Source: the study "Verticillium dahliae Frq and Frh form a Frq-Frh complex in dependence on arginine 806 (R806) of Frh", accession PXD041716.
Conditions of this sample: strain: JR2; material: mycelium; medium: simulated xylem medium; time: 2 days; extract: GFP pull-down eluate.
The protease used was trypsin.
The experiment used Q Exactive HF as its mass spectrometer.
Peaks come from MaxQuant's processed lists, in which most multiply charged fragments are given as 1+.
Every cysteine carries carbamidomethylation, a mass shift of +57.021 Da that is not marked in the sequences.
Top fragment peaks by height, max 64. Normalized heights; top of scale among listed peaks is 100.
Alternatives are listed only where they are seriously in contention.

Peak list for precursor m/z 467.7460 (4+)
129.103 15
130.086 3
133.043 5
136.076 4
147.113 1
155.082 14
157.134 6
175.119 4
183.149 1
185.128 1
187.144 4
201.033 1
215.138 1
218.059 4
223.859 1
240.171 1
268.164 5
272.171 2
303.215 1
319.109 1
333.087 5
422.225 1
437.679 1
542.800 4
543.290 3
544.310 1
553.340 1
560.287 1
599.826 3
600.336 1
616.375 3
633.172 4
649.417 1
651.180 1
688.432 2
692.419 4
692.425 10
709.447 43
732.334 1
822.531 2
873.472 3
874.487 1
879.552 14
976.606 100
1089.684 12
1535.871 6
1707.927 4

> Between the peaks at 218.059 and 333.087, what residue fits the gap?
It works out to 115.028, which fits aspartate (D) (residue mass 115.027).

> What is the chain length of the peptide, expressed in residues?
A total of 17 residues.

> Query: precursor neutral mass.
First m/z − 1.00728, then × 4: 1866.955 Da.

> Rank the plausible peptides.
CGDCGTKLPGIPALRPR (99%)

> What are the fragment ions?
  133.043 a1
  155.082 internal PG
  157.134 internal AL-28
  175.119 y1
  185.128 internal AL
  218.059 b2
  268.164 internal LPG
  272.171 y2
  319.109 internal CGT
  333.087 b3
  437.679 b8-18(2+)
  633.172 b6-18
  651.180 b6
  688.432 y13(2+)
  692.419 y6-17
  709.447 y6
  822.531 y7
  879.552 y8
  976.606 y9
  1089.684 y10
  1535.871 y14
  1707.927 y16